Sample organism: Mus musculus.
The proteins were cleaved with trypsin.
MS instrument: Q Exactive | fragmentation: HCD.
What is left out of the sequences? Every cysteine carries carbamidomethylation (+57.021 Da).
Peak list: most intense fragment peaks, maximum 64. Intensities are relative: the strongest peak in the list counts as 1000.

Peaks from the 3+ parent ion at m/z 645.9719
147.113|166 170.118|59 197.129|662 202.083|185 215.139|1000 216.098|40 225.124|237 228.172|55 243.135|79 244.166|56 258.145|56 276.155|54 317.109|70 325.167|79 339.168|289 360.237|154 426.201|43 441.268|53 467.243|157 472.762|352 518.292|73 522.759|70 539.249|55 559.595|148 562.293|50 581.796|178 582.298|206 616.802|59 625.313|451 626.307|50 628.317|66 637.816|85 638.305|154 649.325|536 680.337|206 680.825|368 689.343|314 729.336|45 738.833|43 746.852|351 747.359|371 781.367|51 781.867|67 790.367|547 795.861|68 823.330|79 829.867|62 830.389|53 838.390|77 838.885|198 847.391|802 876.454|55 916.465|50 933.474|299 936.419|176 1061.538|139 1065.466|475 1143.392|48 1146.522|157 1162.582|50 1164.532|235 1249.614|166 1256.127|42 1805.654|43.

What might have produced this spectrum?
EINSDQSTQGNISSDRGK (0.99)

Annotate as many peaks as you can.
[(147.113, "y1"), (360.237, "y3"), (562.293, "y5"), (649.325, "y6"), (325.167, "y6++"), (876.454, "y8"), (933.474, "y9"), (467.243, "y9++"), (1061.538, "y10"), (1162.582, "y11"), (581.796, "y11++"), (1249.614, "y12"), (625.313, "y12++"), (689.343, "y13++"), (746.852, "y14++"), (790.367, "y15++"), (847.391, "y16++"), (243.135, "b2"), (522.759, "y10-NH3++"), (616.802, "y12-NH3++"), (680.337, "y13-H2O++"), (680.825, "y13-NH3++"), (781.367, "y15-H2O++"), (781.867, "y15-NH3++"), (838.390, "y16-H2O++"), (838.885, "y16-NH3++"), (225.124, "b2-H2O"), (339.168, "b3-H2O"), (426.201, "b4-H2O"), (215.139, "a2"), (202.083, "int NS"), (216.098, "int QS"), (317.109, "int NSD"), (582.298, "y11++ 13C"), (747.359, "y14++ 13C")]

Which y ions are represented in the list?
y1, y3, y5, y6, y8, y9, y10, y11, y12, y13, y14, y15 and y16.

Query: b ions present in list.
b2.